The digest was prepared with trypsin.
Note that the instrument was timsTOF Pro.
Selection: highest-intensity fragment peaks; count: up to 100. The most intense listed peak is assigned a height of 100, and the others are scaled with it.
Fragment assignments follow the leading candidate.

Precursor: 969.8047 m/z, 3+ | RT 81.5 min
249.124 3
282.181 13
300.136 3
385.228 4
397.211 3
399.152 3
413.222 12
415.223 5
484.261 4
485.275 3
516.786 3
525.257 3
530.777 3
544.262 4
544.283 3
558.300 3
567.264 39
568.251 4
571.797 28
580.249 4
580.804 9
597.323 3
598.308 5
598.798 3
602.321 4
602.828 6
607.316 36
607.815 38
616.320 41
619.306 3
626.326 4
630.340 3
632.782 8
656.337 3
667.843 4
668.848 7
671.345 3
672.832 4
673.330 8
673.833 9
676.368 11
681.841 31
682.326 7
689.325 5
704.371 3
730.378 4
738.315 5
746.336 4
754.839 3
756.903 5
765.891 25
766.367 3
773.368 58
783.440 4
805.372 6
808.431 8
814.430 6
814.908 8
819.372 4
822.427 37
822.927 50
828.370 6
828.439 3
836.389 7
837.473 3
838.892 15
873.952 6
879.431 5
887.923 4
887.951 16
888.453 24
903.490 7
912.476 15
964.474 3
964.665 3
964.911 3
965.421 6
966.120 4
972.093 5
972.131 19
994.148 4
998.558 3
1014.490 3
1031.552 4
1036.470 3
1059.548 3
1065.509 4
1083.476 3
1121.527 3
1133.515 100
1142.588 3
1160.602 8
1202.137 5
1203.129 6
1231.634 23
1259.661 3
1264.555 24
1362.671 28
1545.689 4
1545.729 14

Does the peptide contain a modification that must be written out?
No, there is none to report.

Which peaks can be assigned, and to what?
y_7+ at 836.389, y_8+ at 965.421, y_9+ at 1036.470, y_10+ at 1133.515, y_10++ at 567.264, y_11+ at 1264.555, y_11++ at 632.782, y_12++ at 689.325, y_14+ at 1545.729, y_14++ at 773.368, y_15++ at 838.892, b_5+ at 485.275, b_8+ at 783.440, b_9+ at 912.476, b_10+ at 1059.548, b_11+ at 1160.602, b_11++ at 580.804, b_12+ at 1231.634, b_12++ at 616.320, b_13+ at 1362.671, b_13++ at 681.841, b_14++ at 730.378, b_15++ at 765.891, b_16++ at 822.427, b_17++ at 887.951, b_11-H2O+ at 1142.588, b_11-H2O++ at 571.797, b_12-H2O++ at 607.316, b_12-NH3++ at 607.815, b_13-H2O++ at 672.832, b_13-NH3++ at 673.330, b_17-NH3++ at 879.431, a_10+ at 1031.552, internal FT at 249.124, internal PAL at 282.181, internal AMP at 300.136, internal PAEV at 397.211, internal MPAL at 413.222, b_13-NH3++ isotope at 673.833, b_16++ isotope at 822.927, b_17++ isotope at 888.453

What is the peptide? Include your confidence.
1. KLAGDANLEFTAMPALMPAEVQMDSEK (confidence 99%)

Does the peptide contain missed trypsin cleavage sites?
Yes: after K1 (1 in all).

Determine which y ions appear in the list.
y7, y8, y9, y10, y11, y12, y14 and y15.

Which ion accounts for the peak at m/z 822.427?
Identity of m/z 822.427: b_16++ - the first 16 residues (KLAGDANLEFTAMPAL), charge 2+.